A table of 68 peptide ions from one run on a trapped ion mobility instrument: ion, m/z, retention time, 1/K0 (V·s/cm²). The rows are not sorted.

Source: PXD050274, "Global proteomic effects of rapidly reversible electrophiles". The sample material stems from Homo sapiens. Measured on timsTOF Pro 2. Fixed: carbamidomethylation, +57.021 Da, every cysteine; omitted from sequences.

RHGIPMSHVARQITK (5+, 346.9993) RT 16.8 min; 1/K0 = 0.729
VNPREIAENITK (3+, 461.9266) RT 27.7 min; 1/K0 = 0.718
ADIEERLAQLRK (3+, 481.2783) RT 27.1 min; 1/K0 = 0.754
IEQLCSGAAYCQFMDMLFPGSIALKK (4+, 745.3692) RT 50.8 min; 1/K0 = 0.982
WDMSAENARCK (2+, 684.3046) RT 20.8 min; 1/K0 = 0.975
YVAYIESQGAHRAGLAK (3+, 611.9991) RT 22.8 min; 1/K0 = 0.901
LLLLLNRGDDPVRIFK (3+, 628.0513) RT 39.2 min; 1/K0 = 0.910
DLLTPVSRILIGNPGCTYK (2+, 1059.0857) RT 43.3 min; 1/K0 = 1.226
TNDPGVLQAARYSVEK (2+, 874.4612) RT 27.4 min; 1/K0 = 1.142
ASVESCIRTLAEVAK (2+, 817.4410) RT 34.3 min; 1/K0 = 1.131
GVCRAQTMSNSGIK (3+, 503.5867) RT 16.8 min; 1/K0 = 0.799
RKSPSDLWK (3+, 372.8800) RT 19.3 min; 1/K0 = 0.728
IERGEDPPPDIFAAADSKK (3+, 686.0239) RT 27.1 min; 1/K0 = 0.992
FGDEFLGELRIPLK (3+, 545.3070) RT 43.1 min; 1/K0 = 0.844
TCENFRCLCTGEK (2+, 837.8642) RT 21.9 min; 1/K0 = 1.062
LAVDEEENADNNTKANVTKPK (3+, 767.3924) RT 18.6 min; 1/K0 = 0.978
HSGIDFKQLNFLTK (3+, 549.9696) RT 35.1 min; 1/K0 = 0.844
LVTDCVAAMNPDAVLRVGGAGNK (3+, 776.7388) RT 36.4 min; 1/K0 = 0.944
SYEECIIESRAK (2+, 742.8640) RT 23.7 min; 1/K0 = 1.040
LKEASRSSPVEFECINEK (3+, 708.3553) RT 24.2 min; 1/K0 = 0.915
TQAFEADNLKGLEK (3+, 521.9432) RT 27.3 min; 1/K0 = 0.804
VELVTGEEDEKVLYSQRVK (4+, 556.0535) RT 28.0 min; 1/K0 = 0.879
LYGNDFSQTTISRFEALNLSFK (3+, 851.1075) RT 44.2 min; 1/K0 = 0.980
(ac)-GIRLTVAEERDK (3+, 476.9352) RT 27.9 min; 1/K0 = 0.777
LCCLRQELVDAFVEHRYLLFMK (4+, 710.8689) RT 45.5 min; 1/K0 = 0.920
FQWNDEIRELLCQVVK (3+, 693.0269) RT 52.1 min; 1/K0 = 0.931
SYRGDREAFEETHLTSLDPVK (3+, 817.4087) RT 28.5 min; 1/K0 = 0.977
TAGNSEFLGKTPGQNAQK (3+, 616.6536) RT 20.8 min; 1/K0 = 0.862
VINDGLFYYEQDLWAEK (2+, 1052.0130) RT 44.8 min; 1/K0 = 1.203
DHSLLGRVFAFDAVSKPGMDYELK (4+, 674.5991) RT 40.2 min; 1/K0 = 0.937
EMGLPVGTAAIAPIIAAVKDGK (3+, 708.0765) RT 47.0 min; 1/K0 = 1.007
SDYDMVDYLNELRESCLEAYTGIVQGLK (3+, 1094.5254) RT 53.9 min; 1/K0 = 1.203
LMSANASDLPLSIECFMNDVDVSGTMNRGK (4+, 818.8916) RT 49.6 min; 1/K0 = 1.022
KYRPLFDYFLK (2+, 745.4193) RT 36.7 min; 1/K0 = 1.029
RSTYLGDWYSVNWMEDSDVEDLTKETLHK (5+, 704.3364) RT 42.5 min; 1/K0 = 0.934
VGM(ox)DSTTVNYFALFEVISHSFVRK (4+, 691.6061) RT 52.0 min; 1/K0 = 0.897
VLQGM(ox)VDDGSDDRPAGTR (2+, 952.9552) RT 25.8 min; 1/K0 = 1.131
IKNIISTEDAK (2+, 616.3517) RT 21.1 min; 1/K0 = 0.944
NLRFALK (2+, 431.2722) RT 36.9 min; 1/K0 = 0.801
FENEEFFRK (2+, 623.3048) RT 25.9 min; 1/K0 = 0.935
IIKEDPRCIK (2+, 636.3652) RT 18.0 min; 1/K0 = 0.960
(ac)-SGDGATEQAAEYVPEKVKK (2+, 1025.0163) RT 25.1 min; 1/K0 = 1.190
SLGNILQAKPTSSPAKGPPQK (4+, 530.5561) RT 24.6 min; 1/K0 = 0.897
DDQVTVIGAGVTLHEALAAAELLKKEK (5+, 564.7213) RT 44.4 min; 1/K0 = 0.858
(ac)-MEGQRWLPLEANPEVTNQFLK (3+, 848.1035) RT 46.5 min; 1/K0 = 0.990
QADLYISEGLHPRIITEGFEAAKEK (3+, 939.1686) RT 34.1 min; 1/K0 = 1.139
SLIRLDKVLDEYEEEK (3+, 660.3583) RT 36.8 min; 1/K0 = 0.918
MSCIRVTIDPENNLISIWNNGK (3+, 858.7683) RT 42.8 min; 1/K0 = 0.973
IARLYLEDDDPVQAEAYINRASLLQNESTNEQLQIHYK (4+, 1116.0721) RT 38.9 min; 1/K0 = 1.189
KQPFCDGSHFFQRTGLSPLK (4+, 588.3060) RT 30.3 min; 1/K0 = 0.864
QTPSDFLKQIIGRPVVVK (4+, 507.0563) RT 41.6 min; 1/K0 = 0.858
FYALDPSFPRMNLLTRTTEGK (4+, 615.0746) RT 39.1 min; 1/K0 = 0.916
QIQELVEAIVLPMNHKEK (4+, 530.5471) RT 40.3 min; 1/K0 = 0.787
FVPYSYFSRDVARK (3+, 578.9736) RT 29.4 min; 1/K0 = 0.852
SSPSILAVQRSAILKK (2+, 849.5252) RT 27.5 min; 1/K0 = 1.158
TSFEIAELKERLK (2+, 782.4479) RT 30.6 min; 1/K0 = 1.072
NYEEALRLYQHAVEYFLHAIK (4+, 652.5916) RT 52.7 min; 1/K0 = 0.879
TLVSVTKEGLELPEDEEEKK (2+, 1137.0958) RT 30.2 min; 1/K0 = 1.267
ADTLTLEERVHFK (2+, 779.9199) RT 27.7 min; 1/K0 = 1.059
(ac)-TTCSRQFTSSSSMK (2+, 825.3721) RT 21.6 min; 1/K0 = 1.071
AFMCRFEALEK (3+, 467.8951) RT 30.3 min; 1/K0 = 0.764
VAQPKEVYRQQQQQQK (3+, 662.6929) RT 14.7 min; 1/K0 = 0.876
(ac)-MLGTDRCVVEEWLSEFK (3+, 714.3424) RT 54.8 min; 1/K0 = 0.931
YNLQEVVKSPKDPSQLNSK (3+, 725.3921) RT 26.6 min; 1/K0 = 1.001
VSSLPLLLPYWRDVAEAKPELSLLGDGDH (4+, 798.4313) RT 49.7 min; 1/K0 = 1.020
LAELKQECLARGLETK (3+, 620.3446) RT 25.8 min; 1/K0 = 0.919
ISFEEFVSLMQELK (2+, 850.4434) RT 55.5 min; 1/K0 = 1.092
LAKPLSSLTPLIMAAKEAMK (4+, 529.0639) RT 43.9 min; 1/K0 = 0.891